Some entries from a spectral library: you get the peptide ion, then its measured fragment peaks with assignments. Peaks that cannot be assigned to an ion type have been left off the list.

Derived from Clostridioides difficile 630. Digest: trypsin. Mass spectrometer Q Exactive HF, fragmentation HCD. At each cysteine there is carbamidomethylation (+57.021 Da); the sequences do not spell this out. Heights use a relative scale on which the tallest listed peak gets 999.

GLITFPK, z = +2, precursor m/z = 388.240
120.081 133 imm F
129.103 132 y1-H2O
130.086 28 y1-NH3
143.118 949 a2
147.113 143 y1
171.113 109 b2
187.145 24 int(IT-CO)
197.129 20 int(IT-H2O)
199.181 84 int(LI-CO)
215.139 23 int(IT)
226.155 136 y2-H2O
227.176 27 int(LI)
244.166 999 y2
303.185 21 y5++
391.234 215 y3
492.283 284 y4
587.356 44 y5-H2O
605.367 299 y5
How sure: secure, 99%

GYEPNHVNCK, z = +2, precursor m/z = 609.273
102.056 104 imm E
110.072 72 imm H
129.103 201 y1-H2O
130.086 71 y1-NH3
133.043 62 imm C(cam)
136.076 342 imm Y
147.113 89 y1
193.097 999 a2
212.102 47 int(PN)
221.093 328 b2
275.080 19 int(NC)
307.144 94 y2
329.159 19 y5++
349.162 76 int(PNH)
350.134 23 b3
351.177 24 int(NHV)
386.182 18 y6++
404.161 26 y3-NH3
421.188 158 y3
426.193 62 y7-NH3++
434.709 233 y7++
448.230 61 int(PNHV)
490.225 124 y8-H2O++
520.255 112 y4
562.271 51 int(PNHVN)
640.295 16 y5-NH3
657.313 142 y5
771.354 68 y6
851.385 126 y7-NH3
868.411 500 y7
979.448 57 y8-H2O
980.437 46 y8-NH3
997.452 58 y8
How sure: secure, 99%

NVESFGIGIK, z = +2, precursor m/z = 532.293
102.055 46 imm E
120.081 85 imm F
129.103 169 y1-H2O
130.087 112 y1-NH3
143.118 53 int(GI-CO)
147.113 155 y1
171.113 11 int(GI)
186.124 999 a2
197.093 45 b2-NH3
201.124 44 int(VE-CO)
214.119 128 b2
229.118 23 int(VE)
260.197 53 y2
292.130 17 int(SFG)
317.219 230 y3
326.136 14 b3-NH3
341.220 11 int(GIGI)
343.162 21 b3
421.172 20 int(ESFG)
430.302 26 y4
487.325 126 y5
634.391 73 y6
721.424 262 y7
832.454 152 y8-H2O
850.467 521 y8
How sure: secure, 99%

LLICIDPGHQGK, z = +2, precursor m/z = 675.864
110.072 54 imm H
129.103 104 y1-H2O
130.087 34 y1-NH3
133.043 75 imm C(cam)
147.114 40 y1
199.181 435 a2
204.135 69 y2
227.176 492 b2
246.127 221 int(IC-CO)
266.123 16 int(HQ)
274.122 209 int(IC)
292.141 35 int(PGH)
314.182 17 y3-H2O
315.168 22 y3-NH3
332.192 66 y3
340.260 51 b3
387.207 112 int(LIC)
389.148 121 int(CID)
420.199 85 int(PGHQ)
469.253 47 y4
472.293 36 a4
477.224 42 int(PGHQG)
500.292 52 b4
502.235 55 int(ICID)
506.241 81 y9++
526.274 41 y5
562.780 41 y10++
606.305 52 y6-NH3
623.326 999 y6
720.349 14 y7-H2O
738.354 142 y7
851.437 140 y8
994.448 22 y9-NH3
1011.472 229 y9
1124.557 105 y10
How sure: secure, 99%

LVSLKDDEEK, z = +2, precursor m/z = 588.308
102.055 63 imm E
129.103 999 y1-H2O
130.087 170 y1-NH3
147.113 299 y1
185.165 696 a2
213.160 203 b2
258.145 162 y2-H2O
276.154 143 y2
282.181 55 b3-H2O
300.193 87 b3
387.189 70 y3-H2O
405.202 30 y3
482.236 228 y8++
520.226 91 y4
531.773 112 y9++
617.240 77 y5-H2O
635.252 194 y5
763.347 257 y6
876.431 95 y7
945.447 70 y8-H2O
963.462 629 y8
1062.524 69 y9
How sure: probable, 90%

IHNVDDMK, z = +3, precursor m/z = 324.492
104.053 150 imm M
110.072 359 imm H
129.103 575 y1-H2O
130.087 433 y1-NH3
147.113 578 y1
186.124 44 int(NV-CO)
214.120 19 int(NV)
223.156 65 a2
231.062 58 int(DD)
251.150 999 b2
252.110 158 int(HN)
260.143 39 y2-H2O
261.128 17 y2-NH3
278.153 604 y2
347.183 93 b3-H2O
348.168 57 b3-NH3
351.179 36 int(HNV)
365.193 774 b3
375.168 17 y3-H2O
393.180 178 y3
436.267 54 a4
464.266 82 b4
466.206 22 int(HNVD)
490.196 55 y4-H2O
508.207 158 y4
How sure: secure, 99%